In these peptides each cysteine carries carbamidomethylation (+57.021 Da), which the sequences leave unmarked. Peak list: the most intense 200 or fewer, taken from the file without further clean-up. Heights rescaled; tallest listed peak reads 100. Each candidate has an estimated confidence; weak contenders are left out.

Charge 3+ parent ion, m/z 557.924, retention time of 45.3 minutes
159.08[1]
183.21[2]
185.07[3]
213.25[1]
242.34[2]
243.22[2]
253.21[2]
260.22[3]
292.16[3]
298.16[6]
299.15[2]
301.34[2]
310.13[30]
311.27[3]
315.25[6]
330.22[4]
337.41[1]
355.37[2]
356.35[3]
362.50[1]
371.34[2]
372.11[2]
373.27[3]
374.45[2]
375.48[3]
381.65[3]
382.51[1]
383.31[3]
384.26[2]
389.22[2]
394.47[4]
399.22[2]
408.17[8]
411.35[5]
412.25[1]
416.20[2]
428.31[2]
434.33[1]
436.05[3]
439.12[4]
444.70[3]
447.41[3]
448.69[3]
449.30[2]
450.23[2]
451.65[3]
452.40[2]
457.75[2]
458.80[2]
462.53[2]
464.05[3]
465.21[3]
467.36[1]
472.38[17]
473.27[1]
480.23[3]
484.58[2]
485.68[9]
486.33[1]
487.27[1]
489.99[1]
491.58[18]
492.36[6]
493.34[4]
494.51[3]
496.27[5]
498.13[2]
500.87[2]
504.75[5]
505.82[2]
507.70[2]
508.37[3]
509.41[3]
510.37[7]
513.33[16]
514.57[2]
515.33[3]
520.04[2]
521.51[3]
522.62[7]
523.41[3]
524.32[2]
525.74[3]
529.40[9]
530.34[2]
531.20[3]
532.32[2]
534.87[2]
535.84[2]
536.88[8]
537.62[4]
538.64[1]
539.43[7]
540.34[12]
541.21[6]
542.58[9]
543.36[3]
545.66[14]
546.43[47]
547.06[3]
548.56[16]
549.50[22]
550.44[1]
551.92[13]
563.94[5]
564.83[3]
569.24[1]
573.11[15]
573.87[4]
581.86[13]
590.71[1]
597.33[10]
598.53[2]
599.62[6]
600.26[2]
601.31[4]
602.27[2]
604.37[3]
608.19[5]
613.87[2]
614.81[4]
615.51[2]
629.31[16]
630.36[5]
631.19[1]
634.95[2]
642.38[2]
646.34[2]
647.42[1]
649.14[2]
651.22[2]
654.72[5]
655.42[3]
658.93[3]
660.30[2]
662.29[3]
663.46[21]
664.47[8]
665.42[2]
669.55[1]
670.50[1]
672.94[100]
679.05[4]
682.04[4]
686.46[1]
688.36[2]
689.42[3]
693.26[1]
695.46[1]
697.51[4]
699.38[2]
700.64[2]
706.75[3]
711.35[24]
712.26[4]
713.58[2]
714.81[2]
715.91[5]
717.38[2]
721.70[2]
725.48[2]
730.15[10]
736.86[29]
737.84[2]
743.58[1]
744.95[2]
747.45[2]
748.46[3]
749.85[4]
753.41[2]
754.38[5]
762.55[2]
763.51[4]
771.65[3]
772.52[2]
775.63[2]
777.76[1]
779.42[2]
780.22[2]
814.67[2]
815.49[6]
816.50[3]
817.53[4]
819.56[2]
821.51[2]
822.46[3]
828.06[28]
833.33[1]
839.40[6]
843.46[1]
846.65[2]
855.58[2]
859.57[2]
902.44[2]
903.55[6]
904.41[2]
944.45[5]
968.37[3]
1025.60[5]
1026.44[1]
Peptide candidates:
1. QAFYHWQNSAEYK - 99%
PTMs: none
Calculated monoisotopic mass: 1670.7478 Da
Intensity explained: 34%
Backbone bonds with an ion: 7 of 12
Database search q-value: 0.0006
From protein: Signal transduction protein TRAP (NWMN_2507, A0A0H3KFA0)
Taxon: Staphylococcus aureus
Stretches of unproven order: Q1-A2, Y4-H5, S9-E11, Y12-K13
What each peak is:
  310.13 y2
  408.17 b6-H2O(2+)
  472.38 b7-H2O(2+)
  491.58 y11(3+)
  513.33 y8(2+)
  529.40 b8-H2O(2+)
  551.92 prec-H2O(3+)
  581.86 y9(2+) or b9(2+)
  597.33 y5
  598.53 y5 iso1
  629.31 b5-H2O
  663.46 y10(2+)
  672.94 b11-H2O(2+)
  711.35 y6
  712.26 y6 iso1
  736.86 y11(2+)
  839.40 y7

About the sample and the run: Sample organism: Staphylococcus aureus subsp. aureus str. Newman. Digestion: trypsin. Fragmentation: CID. Low-resolution MS/MS; allow 0.5 m/z on fragment masses.